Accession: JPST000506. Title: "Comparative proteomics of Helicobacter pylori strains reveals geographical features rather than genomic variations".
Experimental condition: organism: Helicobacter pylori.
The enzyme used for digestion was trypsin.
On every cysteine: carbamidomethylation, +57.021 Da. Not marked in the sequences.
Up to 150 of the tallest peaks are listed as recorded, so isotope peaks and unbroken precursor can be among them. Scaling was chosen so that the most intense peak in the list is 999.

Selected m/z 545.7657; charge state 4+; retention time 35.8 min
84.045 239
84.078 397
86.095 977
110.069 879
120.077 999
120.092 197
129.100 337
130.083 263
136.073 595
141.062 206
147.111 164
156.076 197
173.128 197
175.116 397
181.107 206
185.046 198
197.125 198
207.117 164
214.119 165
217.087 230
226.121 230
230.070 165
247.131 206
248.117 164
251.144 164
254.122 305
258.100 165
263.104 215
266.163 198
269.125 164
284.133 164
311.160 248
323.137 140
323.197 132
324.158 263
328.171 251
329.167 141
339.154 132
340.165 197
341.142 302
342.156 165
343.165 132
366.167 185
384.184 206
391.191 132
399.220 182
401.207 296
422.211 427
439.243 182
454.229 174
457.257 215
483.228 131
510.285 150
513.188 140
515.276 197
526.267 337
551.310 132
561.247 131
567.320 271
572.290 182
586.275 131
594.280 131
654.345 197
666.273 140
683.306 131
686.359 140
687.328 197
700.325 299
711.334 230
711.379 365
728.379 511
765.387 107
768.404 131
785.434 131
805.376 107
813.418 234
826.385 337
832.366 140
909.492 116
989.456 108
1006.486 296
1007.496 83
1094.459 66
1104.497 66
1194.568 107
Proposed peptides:
#1 NDKVENIVFDYN(+0.98)GRNPER, probability 0.90
#2 NDKVENIVFDYNGRN(+0.98)PER, probability 0.05
The site of the modification is ambiguous.
Modified residues: deamidation on N12
Monoisotopic mass: 2179.0294 Da
Error: +2.0 ppm
Matched intensity: 41%
Cleavages seen: 12 of 17
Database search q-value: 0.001
Precursor neutral mass: 2179.034 Da
Residues the ladder does not order: N1-D2, K3-V4, V8-F9, G13-R14, P16-E17
Annotation (first sequence):
imm(E-H2O): 84.05
imm(K-NH3): 84.08
imm(L/I): 86.10
imm(Y): 136.07
y1+: 175.12
b2+: 230.07
GRN internal: 328.17
b3-H2O+: 340.17
b3-NH3+: 341.14
b6-NH3++: 342.16
VEN internal: 343.17
y3-NH3+: 384.18
y3+: 401.21
y7++: 422.21
b4-H2O+: 439.24
b4+: 457.26
y4+: 515.28
y9++: 561.25
b5+: 586.28
y5-NH3+: 654.35
b6-NH3+: 683.31
b6+: 700.33
y6-NH3+: 711.33
y6+: 728.38
b7+: 813.42
y7-NH3+: 826.39
y8-NH3+: 989.46
y8+: 1006.49
y8+ isotope: 1007.50
y9-NH3+: 1104.50